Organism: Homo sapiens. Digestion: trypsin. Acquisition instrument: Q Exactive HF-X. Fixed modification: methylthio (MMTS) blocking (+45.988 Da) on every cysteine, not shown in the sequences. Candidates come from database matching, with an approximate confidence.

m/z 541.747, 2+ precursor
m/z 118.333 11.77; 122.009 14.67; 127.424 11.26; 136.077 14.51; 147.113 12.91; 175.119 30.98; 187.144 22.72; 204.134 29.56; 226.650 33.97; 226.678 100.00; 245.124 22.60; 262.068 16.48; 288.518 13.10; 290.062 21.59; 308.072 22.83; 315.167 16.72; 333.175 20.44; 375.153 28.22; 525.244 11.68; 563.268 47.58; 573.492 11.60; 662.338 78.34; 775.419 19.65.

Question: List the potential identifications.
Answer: CGTIVTEEGK
Reliability: very high

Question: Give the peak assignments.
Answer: 122.009 [a1], 147.113 [y1], 204.134 [y2], 290.062 [b3-H2O], 308.072 [b3], 315.167 [y3-H2O], 333.175 [y3], 563.268 [y5], 662.338 [y6], 775.419 [y7]